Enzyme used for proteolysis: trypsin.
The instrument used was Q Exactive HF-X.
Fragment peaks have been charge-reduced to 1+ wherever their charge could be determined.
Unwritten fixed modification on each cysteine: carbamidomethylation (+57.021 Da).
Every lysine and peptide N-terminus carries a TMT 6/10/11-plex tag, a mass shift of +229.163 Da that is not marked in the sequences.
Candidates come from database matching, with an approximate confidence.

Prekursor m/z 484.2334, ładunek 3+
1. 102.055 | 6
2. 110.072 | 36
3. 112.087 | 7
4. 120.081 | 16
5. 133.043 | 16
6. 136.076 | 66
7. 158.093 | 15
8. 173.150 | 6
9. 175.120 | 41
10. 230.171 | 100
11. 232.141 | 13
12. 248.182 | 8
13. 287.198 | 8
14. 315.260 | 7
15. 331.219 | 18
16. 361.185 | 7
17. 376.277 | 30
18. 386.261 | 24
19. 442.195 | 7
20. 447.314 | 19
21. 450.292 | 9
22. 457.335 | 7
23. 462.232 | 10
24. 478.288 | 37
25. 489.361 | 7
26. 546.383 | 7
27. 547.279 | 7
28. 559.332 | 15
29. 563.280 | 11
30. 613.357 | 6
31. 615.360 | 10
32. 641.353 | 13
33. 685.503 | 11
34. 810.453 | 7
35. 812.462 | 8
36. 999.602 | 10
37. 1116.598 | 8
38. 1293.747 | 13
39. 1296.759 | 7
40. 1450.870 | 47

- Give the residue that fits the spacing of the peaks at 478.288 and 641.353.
  The difference is 163.065, which corresponds to tyrosine (Y), residue mass 163.063.

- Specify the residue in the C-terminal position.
  Arginine (R)

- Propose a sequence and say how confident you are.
  TFYSCTTEGR [very strong]

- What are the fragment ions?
  102.055 [Imm-E], 112.087 [Imm-R-17], 120.081 [Imm-F], 133.043 [Imm-C(cam)], 136.076 [Imm-Y], 158.093 [y1-17], 175.120 [y1], 230.171 [cleaved tag], 232.141 [y2], 331.219 [b1], 361.185 [y3], 450.292 [a2], 462.232 [y4], 478.288 [b2], 563.280 [y5], 613.357 [a3], 641.353 [b3]